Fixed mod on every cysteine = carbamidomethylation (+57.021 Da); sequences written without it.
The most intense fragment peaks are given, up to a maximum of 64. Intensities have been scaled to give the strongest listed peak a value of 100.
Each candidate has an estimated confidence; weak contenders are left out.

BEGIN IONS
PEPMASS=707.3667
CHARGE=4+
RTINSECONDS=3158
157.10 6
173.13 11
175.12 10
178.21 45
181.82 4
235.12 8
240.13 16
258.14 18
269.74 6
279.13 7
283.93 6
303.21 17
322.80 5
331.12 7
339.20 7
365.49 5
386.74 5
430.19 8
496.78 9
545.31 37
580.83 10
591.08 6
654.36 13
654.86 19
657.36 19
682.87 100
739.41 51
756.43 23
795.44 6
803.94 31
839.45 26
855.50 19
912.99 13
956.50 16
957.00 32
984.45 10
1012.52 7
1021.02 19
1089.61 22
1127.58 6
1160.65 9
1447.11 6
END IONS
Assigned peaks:
y(1): 175.12
y(2): 303.21
y(6): 657.36
y(7): 756.43
y(8): 855.50
y(9)^2: 496.78
y(10): 1089.61
y(10)^2: 545.31
y(11): 1160.65
y(11)^2: 580.83
y(12)^2: 654.36
y(13)^2: 682.87
y(14)^2: 739.41
y(15)^2: 803.94
y(16)^2: 839.45
y(17)^2: 912.99
y(18)^2: 956.50
y(19)^2: 1021.02
y(21)^2: 1127.58
b(2): 157.10
b(3): 258.14
b(3)-H2O: 240.13
b(4)-H2O: 339.20
b(10)-H2O: 984.45
internal PH: 235.12
internal TDN: 331.12
internal VTDN: 430.19
y(12)^2 M+1: 654.86
y(18)^2 M+1: 957.00
First choice: GVTVTDNVESFAELGFAPHVVGAPEKR
Conf.: 0.99
Alternatives: none close
Modifications: none
Calculated monoisotopic mass: 2825.4348 Da
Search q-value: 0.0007

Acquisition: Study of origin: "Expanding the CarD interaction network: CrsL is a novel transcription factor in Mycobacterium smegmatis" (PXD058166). Source organism: Mycolicibacterium smegmatis. Conditions of this sample: material: cells; genotype: wild type (untagged); time: exponential phase (6 h); medium: Middlebrook 7H9 with 0.2% glycerol and 0.05% Tween 80; extract: anti-FLAG immunoprecipitation eluate. The protease here was trypsin. Fragmentation by HCD; spectra measured on Orbitrap Fusion Lumos.